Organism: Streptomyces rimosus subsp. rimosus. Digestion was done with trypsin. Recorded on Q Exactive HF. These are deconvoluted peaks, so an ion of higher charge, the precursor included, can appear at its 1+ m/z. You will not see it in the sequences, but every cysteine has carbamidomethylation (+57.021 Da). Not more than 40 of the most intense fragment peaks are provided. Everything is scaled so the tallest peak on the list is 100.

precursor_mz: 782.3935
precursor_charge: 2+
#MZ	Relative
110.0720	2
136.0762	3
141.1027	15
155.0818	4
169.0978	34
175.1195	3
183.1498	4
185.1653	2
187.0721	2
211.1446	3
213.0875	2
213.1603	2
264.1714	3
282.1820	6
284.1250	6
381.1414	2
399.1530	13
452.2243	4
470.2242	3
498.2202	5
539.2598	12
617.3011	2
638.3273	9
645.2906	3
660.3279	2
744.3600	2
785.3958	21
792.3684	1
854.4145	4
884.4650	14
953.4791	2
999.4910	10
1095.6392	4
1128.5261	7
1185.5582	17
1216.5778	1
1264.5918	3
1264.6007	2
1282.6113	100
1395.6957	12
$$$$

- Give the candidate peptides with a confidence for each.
  APLPGEDVFVSGYGR [0.99]

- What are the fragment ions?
  1282.61 is y12, 169.10 is b2, 785.40 is y7, 1185.56 is y11, 141.10 is a2, 884.47 is y8, 399.15 is int(PGED), 1395.70 is y13, 539.26 is y5, 999.49 is y9, 638.33 is y6, 1128.53 is y10, 284.13 is int(PGE), 282.18 is b3, 498.22 is int(PGEDV), 452.22 is y4, 155.08 is int(PG), 183.15 is int(PL-CO), 175.12 is y1, 264.17 is b3-H2O, 645.29 is int(PGEDVF), 1264.59 is y12-H2O, 136.08 is imm(Y), 211.14 is int(PL), 187.07 is int(GE)

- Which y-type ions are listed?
  y1, y4, y5, y6, y7, y8, y9, y10, y11, y12 and y13.

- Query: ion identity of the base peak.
  Ion: y12. m/z: 1282.6113. Corresponds to the last 12 residues (PGEDVFVSGYGR), charge 1+.

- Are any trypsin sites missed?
  It has none.